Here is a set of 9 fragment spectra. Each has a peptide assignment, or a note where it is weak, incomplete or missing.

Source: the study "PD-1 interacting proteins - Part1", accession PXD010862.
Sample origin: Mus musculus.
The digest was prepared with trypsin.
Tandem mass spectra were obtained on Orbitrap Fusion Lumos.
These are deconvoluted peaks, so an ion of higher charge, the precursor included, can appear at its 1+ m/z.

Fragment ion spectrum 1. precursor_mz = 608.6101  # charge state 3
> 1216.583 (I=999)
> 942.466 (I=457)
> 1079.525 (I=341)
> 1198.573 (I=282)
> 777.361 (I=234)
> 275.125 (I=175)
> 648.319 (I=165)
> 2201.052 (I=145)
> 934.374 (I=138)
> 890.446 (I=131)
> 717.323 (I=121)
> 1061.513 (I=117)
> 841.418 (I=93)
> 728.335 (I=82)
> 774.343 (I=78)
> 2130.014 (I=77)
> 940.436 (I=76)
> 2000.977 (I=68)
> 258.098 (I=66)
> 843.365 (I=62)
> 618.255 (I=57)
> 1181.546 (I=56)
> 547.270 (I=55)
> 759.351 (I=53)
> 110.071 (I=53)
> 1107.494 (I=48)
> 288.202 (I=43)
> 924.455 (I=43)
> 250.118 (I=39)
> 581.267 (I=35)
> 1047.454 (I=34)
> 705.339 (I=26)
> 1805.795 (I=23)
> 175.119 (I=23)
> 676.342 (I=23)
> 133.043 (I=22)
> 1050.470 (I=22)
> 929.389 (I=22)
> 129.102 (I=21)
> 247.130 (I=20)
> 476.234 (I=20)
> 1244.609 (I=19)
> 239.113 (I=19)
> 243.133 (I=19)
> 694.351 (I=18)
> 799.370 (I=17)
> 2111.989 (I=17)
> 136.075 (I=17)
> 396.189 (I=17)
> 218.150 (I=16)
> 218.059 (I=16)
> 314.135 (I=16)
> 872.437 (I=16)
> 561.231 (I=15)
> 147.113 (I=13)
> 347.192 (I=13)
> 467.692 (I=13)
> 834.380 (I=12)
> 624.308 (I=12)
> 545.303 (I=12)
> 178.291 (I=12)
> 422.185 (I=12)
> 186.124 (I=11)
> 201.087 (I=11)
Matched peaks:
- 129.102: y1-H2O
- 133.043: imm. C(cam)
- 147.113: y1
- 186.124: b1
- 218.150: y2
- 347.192: y3
- 467.692: b8++
- 476.234: y4
- 547.270: y5
- 561.231: b4
- 618.255: b5
- 648.319: y6
- 717.323: b6
- 759.351: y7-H2O
- 774.343: b7
- 777.361: y7
- 872.437: y8-H2O
- 890.446: y8
- 934.374: b8
- 1047.454: b9
- 1050.470: y9
- 1107.494: y10
Interpretation: [Carbamidomethyl]-KMEDGVGC[Carbamidomethyl]LETAEEAK, 0.45 / K[Carbamidomethyl]MEDGVGC[Carbamidomethyl]LETAEEAK, 0.25
Localization is not certain.

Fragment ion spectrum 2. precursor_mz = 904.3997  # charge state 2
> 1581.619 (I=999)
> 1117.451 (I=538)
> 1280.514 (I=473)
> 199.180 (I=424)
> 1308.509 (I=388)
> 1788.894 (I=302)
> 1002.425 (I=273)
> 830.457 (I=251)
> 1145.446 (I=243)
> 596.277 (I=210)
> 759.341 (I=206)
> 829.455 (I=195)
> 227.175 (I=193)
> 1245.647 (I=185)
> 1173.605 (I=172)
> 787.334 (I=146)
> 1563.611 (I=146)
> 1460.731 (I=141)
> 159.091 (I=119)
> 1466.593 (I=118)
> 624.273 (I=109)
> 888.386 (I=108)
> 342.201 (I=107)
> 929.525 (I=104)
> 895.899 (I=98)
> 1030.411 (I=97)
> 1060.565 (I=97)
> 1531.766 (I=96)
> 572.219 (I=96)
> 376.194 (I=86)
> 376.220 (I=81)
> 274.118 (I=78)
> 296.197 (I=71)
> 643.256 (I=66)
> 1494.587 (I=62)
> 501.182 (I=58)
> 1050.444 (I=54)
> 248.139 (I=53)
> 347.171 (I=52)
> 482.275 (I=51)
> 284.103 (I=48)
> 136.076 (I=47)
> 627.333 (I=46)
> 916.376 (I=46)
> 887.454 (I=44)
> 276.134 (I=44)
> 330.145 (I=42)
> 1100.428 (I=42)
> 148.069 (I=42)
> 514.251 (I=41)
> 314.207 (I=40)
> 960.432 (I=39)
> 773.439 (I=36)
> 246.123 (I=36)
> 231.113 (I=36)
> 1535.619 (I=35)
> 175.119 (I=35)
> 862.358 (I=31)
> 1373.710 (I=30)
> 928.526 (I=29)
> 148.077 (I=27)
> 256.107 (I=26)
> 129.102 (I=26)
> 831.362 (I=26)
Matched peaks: no assignments
Interpretation: unassigned

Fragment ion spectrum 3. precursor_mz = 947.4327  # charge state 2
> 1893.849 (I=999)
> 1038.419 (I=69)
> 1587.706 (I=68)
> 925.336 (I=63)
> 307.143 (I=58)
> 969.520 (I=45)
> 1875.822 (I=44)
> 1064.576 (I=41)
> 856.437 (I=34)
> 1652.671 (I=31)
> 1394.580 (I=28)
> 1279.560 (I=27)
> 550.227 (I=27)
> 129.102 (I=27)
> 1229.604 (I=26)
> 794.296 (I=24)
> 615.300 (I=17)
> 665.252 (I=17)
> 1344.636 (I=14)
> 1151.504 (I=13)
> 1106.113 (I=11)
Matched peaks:
- 129.102: y1-H2O
- 307.143: y2
- 550.227: y4
- 615.300: b5
- 665.252: y5
- 794.296: y6
- 856.437: b7
- 925.336: y7
- 969.520: b8
- 1038.419: y8
- 1151.504: y9
- 1229.604: b10
- 1279.560: y10
- 1344.636: b11
- 1394.580: y11
- 1587.706: b13
- 1652.671: y13
- 1893.849: precursor
Interpretation: KLEEDQIIMEDQN[Deamidated]C[Carbamidomethyl]K, 0.90 / KLEEDQIIMEDQ[Deamidated]NC[Carbamidomethyl]K, 0.10
Localization is not certain.

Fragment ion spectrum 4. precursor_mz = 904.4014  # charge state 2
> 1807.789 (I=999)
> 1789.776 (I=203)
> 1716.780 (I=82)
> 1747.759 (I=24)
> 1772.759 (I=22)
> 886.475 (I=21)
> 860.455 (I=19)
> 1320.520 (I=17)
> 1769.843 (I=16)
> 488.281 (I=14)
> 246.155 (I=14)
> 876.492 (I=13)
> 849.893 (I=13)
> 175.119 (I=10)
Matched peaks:
- 175.119: y1
- 246.155: y2
- 488.281: y4
- 1320.520: b10
- 1807.789: precursor
Interpretation: KQELEEIC[Carbamidomethyl]HDLEAR plus a calcium ion in place of two protons (+37.947 Da), site not determined, 0.40

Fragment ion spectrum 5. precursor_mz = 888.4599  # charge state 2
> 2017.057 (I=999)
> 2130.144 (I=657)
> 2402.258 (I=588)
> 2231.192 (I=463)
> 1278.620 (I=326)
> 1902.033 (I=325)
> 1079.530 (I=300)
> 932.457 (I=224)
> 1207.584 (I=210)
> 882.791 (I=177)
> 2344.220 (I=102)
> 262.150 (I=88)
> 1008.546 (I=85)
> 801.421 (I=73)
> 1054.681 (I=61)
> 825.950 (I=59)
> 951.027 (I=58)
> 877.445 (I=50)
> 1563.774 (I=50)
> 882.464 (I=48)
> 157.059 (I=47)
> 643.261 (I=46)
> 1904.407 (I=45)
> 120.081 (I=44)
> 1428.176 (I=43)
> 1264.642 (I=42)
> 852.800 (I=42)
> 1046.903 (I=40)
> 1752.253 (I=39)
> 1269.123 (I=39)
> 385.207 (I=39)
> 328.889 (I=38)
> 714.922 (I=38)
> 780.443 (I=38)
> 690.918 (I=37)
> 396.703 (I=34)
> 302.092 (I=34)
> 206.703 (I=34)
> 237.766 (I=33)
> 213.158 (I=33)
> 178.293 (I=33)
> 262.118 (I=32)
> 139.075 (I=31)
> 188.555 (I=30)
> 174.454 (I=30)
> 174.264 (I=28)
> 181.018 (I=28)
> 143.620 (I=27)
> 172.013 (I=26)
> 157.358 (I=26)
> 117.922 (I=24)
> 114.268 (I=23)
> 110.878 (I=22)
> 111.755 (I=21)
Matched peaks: no assignments
Interpretation: none found

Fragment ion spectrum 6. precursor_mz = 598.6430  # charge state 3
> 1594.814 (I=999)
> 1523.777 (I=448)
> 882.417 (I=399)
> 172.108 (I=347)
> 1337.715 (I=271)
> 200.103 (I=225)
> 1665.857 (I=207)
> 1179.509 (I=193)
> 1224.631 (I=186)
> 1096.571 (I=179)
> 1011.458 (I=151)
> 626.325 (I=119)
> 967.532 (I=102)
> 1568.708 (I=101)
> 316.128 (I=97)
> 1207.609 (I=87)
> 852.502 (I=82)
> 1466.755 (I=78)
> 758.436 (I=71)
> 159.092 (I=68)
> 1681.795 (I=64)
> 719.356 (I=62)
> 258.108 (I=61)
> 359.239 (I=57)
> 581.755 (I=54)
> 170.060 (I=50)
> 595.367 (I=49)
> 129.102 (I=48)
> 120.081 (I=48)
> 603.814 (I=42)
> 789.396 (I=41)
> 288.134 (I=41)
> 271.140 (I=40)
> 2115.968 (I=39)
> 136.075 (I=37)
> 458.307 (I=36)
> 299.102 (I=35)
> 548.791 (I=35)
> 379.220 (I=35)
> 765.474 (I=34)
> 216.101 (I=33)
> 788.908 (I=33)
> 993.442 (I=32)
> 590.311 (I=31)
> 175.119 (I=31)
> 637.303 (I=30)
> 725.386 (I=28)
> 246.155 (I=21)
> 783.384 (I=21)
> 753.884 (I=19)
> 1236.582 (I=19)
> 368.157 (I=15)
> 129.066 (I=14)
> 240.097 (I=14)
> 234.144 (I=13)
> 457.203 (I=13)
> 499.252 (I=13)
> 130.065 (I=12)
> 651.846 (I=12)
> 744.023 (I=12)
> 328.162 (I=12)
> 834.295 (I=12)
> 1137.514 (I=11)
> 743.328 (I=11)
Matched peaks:
- 129.066: b1
- 172.108: a2
- 175.119: y1
- 200.103: b2
- 240.097: QE-H2O internal
- 246.155: y2
- 258.108: QE internal
- 271.140: b3
- 328.162: b4
- 359.239: y3
- 457.203: b5
- 458.307: y4
- 548.791: y10++
- 595.367: y5
- 603.814: y11-H2O++
- 753.884: y14-NH3++
- 765.474: y7
- 788.908: y15-H2O++
- 789.396: y15-NH3++
- 852.502: y8
- 967.532: y9
- 1096.571: y10
- 1207.609: y11-NH3
- 1224.631: y11
- 1337.715: y12
- 1466.755: y13
- 1523.777: y14
- 1594.814: y15
- 1665.857: y16
Interpretation: [Carbamidomethyl]-AAAGELQEDSGLHVLAR, 0.85

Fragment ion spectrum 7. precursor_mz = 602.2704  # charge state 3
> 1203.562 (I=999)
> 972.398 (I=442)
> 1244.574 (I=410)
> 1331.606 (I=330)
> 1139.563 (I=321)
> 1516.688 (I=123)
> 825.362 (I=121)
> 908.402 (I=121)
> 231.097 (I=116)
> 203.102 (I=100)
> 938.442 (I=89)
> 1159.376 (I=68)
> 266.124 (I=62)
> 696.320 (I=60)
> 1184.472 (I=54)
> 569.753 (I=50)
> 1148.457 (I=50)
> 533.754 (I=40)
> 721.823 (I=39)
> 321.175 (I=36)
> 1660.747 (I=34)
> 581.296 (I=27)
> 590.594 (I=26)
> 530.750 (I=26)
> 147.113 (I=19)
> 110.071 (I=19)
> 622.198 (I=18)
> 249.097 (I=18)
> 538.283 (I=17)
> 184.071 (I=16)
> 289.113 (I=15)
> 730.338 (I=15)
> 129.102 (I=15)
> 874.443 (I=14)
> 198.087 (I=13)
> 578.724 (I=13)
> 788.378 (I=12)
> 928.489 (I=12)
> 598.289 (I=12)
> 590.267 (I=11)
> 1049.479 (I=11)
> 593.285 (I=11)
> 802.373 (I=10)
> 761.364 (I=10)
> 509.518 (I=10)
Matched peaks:
- 110.071: imm. H
- 184.071: b3-H2O
- 289.113: b4
- 530.750: y10++
- 721.823: y14-NH3++
- 730.338: y14++
- 788.378: y7
- 1244.574: y12
- 1331.606: y13
- 1516.688: y15
- 1660.747: y17
Interpretation: GSGSGQSPSSGQH[Carbamidomethyl]GTGFGR, 0.35

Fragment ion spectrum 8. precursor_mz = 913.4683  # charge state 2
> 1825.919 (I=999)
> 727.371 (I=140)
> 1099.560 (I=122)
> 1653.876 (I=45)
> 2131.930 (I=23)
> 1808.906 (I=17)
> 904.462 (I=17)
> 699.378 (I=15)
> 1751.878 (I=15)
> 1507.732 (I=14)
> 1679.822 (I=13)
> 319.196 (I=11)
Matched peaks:
- 319.196: y3
- 699.378: a6
- 727.371: b6
- 904.462: precursor-H2O++
- 1099.560: y10
- 1507.732: b13
- 1653.876: y15
- 1679.822: b15
- 1825.919: precursor
Interpretation: [Carbamidomethyl]-DREVGIPPEQSLETAK, 0.25 / D[Carbamidomethyl]REVGIPPEQSLETAK, 0.10
Localization is not certain.

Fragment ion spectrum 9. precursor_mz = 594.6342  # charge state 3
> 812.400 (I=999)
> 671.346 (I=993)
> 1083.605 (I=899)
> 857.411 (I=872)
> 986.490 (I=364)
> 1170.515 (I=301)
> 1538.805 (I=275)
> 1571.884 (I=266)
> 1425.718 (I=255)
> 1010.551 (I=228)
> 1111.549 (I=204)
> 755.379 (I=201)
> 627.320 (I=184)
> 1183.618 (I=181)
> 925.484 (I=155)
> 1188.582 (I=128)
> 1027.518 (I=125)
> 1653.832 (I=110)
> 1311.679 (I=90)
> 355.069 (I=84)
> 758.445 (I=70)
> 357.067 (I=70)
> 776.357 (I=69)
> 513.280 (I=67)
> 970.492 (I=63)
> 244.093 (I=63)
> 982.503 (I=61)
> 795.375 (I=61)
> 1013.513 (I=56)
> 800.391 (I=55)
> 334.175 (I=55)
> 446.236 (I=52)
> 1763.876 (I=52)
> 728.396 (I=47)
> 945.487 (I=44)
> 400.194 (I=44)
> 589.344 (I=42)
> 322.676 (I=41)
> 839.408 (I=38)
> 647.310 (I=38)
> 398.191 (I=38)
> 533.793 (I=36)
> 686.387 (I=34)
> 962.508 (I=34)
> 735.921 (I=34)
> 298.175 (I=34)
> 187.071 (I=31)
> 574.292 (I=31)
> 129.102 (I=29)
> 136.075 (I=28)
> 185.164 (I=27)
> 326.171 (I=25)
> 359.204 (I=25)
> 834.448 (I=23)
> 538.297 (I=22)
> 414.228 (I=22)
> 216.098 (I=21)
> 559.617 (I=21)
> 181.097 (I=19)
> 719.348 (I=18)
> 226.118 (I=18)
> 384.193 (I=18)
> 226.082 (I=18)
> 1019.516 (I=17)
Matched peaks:
- 187.071: AD internal
- 216.098: QS internal
- 226.118: PQ internal
- 359.204: y3
- 398.191: b7-NH3++
- 400.194: b3
- 446.236: y4
- 513.280: b4
- 574.292: y5
- 627.320: b5
- 671.346: y6
- 755.379: b6
- 795.375: b7-NH3
- 800.391: y7
- 812.400: b7
- 839.408: y8-H2O
- 857.411: y8
- 925.484: b8
- 970.492: y9
- 982.503: b9
- 1027.518: y10
- 1111.549: b10
Interpretation: [Carbamidomethyl]-RADLNQGIGEPQSPSR, 0.35 / RAD[Carbamidomethyl]LNQGIGEPQSPSR, 0.30
Localization is not certain.